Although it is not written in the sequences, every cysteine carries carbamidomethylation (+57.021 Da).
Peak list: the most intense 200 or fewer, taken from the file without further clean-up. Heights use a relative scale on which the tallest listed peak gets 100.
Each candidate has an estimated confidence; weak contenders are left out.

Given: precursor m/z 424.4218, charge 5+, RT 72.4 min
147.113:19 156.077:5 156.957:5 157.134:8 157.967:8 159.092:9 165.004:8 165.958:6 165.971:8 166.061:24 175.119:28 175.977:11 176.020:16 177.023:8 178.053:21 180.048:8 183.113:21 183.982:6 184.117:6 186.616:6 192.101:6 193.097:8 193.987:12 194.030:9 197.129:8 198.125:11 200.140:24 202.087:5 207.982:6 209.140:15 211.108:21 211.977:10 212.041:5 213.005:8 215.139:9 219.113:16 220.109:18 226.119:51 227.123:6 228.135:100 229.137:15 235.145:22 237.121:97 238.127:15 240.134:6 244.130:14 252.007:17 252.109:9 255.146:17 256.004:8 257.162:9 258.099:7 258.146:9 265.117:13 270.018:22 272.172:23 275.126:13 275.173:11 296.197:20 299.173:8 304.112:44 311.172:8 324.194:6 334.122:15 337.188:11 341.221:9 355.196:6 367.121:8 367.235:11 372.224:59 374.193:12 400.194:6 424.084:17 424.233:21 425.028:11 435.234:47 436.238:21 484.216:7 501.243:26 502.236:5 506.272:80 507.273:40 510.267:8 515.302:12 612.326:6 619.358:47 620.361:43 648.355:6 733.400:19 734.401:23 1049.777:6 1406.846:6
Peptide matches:
1) TYVHHNATWRPVFHPQK	90%
Mods: none
Error: +0.9 ppm
Explained intensity: 20%
Cleavages seen: 7 of 16
Protein: Dead/DEAH box helicase-like protein (LtaPh_0908600, A0A640KF27)
Taxon: Leishmania tarentolae
Peak identities: y1+ at 147.113, imm. W at 159.092, y3++ at 186.616, a2+ at 237.121, a2+ isotope at 238.127, y4++ at 255.146, y2-H2O+ at 257.162, y2-NH3+ at 258.146, b2+ at 265.117, y2+ at 275.173, y3-NH3+ at 355.196, y3+ at 372.224, int. VHH at 374.193, b4+ at 501.243, y10++ at 648.355

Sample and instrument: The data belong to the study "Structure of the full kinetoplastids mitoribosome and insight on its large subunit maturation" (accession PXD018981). Organisms in this study: Leishmania tarentolae and Trypanosoma cruzi cruzi. For digestion, trypsin was used. Spectra were recorded on Q Exactive using HCD fragmentation.